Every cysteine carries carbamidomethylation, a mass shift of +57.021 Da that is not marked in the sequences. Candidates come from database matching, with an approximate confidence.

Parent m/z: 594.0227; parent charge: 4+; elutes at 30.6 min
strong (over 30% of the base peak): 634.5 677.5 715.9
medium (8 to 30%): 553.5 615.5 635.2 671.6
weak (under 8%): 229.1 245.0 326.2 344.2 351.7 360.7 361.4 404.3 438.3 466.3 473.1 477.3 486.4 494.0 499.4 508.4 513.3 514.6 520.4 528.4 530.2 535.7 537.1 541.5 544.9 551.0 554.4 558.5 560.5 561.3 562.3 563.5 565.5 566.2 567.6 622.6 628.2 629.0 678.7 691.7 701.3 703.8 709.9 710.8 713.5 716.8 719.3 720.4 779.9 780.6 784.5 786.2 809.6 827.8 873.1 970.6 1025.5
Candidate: [+27.9949]-SLDEGVSVEGEKEHEPHSSHR [0.80]; S[+27.9949]LDEGVSVEGEKEHEPHSSHR [0.05]; none of these [0.15]
Protein's organism: Mus musculus
Peak annotations for the leading candidate: 229.1 [b2] | 326.2 [b3-H2O] | 344.2 [b3] | 360.7 [y6(2+)] | 473.1 [b4] | 486.4 [y4] | 530.2 [b5] | 553.5 [y14(3+)] | 615.5 [y16(3+)] | 634.5 [y17(3+)] | 671.6 [y18-H2O(3+) or y18-NH3(3+)] | 677.5 [y18(3+)] | 720.4 [y6] | 779.9 [y13(2+)]

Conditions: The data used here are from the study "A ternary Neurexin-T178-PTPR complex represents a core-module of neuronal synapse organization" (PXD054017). Species in the dataset: Mus musculus and Rattus norvegicus. The proteins were cleaved with trypsin. Fragment tolerance: 0.5 m/z.